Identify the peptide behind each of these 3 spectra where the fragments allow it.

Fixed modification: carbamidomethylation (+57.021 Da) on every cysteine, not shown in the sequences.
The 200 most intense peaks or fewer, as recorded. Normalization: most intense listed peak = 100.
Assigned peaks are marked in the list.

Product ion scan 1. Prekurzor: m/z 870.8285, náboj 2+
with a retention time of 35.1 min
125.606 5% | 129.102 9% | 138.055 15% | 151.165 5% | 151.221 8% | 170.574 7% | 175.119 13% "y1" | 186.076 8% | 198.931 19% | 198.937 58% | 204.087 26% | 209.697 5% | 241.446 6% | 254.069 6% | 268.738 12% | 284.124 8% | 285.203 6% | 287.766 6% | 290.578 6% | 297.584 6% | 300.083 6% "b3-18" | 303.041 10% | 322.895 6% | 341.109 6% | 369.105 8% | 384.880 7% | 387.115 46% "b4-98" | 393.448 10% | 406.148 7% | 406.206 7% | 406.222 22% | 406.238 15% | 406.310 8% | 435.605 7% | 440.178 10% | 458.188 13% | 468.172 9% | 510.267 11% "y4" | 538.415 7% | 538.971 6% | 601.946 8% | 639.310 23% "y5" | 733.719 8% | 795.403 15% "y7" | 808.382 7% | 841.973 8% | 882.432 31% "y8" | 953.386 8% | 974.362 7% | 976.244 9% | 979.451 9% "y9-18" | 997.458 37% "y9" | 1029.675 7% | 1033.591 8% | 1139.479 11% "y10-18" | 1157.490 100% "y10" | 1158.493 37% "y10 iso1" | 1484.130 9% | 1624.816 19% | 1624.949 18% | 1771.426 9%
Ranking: {"DSDS(ph)VCDSGVETSFR": 0.65, "DS(ph)DSVCDSGVETSFR": 0.30}
These differ only in where the modification sits.
Species: Homo sapiens

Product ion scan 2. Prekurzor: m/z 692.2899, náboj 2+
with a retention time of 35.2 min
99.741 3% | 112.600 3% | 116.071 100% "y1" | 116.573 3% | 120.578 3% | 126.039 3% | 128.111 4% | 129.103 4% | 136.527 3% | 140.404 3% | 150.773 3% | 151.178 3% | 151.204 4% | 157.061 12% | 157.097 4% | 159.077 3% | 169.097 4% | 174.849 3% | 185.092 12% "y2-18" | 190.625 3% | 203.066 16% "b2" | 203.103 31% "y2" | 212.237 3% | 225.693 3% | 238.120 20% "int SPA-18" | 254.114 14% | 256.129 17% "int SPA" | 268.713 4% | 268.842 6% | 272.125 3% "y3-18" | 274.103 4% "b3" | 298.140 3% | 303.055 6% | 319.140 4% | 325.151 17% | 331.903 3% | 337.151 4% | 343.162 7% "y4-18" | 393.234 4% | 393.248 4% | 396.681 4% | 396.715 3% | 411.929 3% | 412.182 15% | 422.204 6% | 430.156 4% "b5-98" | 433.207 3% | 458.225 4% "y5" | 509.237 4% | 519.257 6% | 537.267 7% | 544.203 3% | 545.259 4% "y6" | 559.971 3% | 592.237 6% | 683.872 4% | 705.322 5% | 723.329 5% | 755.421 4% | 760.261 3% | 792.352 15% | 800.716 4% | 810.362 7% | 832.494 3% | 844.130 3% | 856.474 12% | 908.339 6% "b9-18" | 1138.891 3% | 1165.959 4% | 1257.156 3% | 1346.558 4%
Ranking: {"SDASS(ph)PTISPASSP": 0.75, "SDAS(ph)SPTISPASSP": 0.15, "SDASSPT(ph)ISPASSP": 0.05}
These differ only in where the modification sits.
Species: Homo sapiens

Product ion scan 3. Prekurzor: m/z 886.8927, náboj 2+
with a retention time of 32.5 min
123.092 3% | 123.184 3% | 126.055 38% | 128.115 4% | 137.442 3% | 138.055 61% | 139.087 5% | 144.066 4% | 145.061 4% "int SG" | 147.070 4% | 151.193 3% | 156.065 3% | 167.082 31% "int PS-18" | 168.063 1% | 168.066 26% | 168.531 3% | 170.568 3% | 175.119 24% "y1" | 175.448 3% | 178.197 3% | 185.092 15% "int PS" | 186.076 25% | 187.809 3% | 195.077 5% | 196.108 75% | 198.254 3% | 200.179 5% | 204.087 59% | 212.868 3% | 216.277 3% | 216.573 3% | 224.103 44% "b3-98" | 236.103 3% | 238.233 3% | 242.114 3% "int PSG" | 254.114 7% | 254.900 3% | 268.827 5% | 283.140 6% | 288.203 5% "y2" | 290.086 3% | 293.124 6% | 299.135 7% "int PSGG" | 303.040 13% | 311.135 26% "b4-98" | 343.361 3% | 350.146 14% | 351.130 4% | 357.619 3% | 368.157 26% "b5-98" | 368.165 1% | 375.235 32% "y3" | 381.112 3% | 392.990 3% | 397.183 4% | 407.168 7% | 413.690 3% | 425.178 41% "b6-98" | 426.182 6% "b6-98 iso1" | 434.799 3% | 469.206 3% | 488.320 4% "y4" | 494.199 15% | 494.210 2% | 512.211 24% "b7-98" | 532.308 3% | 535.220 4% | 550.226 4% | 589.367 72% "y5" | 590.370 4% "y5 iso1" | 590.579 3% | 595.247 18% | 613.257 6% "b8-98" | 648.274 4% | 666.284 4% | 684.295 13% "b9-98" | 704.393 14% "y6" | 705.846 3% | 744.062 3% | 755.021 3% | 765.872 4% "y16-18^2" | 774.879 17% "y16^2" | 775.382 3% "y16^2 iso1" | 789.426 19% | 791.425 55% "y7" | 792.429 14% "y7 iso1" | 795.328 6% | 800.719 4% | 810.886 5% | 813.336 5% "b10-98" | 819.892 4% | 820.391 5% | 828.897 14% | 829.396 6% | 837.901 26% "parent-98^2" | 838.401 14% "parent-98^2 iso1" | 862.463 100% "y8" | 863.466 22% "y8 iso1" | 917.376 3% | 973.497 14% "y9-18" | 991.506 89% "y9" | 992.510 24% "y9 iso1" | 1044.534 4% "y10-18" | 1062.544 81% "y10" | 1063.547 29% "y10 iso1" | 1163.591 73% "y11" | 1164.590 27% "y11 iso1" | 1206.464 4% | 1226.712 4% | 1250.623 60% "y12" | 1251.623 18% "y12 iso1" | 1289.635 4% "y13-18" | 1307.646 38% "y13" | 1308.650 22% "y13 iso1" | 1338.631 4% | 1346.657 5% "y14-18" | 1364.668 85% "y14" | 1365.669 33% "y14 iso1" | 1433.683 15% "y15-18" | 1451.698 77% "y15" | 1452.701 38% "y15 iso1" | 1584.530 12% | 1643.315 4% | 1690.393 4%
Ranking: {"GS(ph)PSGGSTAEASDTLSIR": 0.75, "GSPS(ph)GGSTAEASDTLSIR": 0.20}
These differ only in where the modification sits.
Species: Homo sapiens

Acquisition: The sample under study is from Homo sapiens. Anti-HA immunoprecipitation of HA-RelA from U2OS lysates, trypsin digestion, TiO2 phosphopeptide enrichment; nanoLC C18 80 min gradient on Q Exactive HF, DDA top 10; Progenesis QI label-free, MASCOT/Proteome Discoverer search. Experimental condition: strain: U2OS expressing HA-RelA; material: HA-RelA immunoprecipitate from cell lysate; genotype: stable HA-RelA expression; extract: TiO2 phosphopeptide enrichment; medium: DMEM with 10% fetal bovine serum. The digesting enzyme was trypsin. Acquired on Q Exactive HF with CID.